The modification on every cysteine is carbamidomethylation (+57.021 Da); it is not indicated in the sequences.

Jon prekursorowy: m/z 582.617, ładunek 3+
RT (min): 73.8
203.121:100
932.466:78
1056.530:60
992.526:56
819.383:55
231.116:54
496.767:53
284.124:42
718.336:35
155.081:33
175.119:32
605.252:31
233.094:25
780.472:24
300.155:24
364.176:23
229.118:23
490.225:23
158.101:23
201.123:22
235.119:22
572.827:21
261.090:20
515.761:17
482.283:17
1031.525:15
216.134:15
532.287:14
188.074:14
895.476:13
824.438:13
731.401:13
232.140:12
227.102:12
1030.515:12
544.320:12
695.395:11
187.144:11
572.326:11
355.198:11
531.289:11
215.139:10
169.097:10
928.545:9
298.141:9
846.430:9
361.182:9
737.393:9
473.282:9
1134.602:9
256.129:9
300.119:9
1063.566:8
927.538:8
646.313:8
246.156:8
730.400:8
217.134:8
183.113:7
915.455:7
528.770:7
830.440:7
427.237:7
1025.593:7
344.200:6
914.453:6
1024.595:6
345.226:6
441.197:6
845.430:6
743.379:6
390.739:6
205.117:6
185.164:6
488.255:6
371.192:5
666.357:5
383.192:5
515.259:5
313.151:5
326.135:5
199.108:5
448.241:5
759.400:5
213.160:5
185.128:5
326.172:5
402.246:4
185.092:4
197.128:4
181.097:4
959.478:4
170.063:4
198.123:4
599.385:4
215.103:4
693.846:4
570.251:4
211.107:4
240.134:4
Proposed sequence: MEVDSKPEALDQLDR
Chance of being right: 0.90
Modifications: none
Chemical formula: C72H120N20O28S
Calculated monoisotopic mass: 1744.8302 Da
Protein: Chaperone protein ClpB (clpB, Q5LND5)
Species: Ruegeria pomeroyi
Residues whose order the peaks leave open: M1-E2, D4-K6, Q12-D14
Ions assigned: 175.119 = y1, 233.094 = a2, 261.090 = b2, 528.770 = y9^2, 531.289 = y4, 646.313 = y5, 693.846 = y12^2, 743.379 = y13^2, 759.400 = y6, 830.440 = y7, 959.478 = y8, 1056.530 = y9
Probable second peptide in the scan: GPEVDIAAPAENVHVAR/3 at m/z 582.30, with 155.081 = b2, 246.156 = y2, 284.124 = b3, 345.226 = y3, 383.192 = b4, 482.283 = y4, 695.395 = y6, 824.438 = y7, 895.476 = y8, 992.526 = y9, 1063.566 = y10, 1134.602 = y11

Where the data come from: Organisms in this study: Alteromonas macleodii and Ruegeria pomeroyi DSS-3. Sample details: strain: DSS-3; material: cells; medium: acetate. Digestion protease: trypsin. Spectra were acquired on Orbitrap Fusion.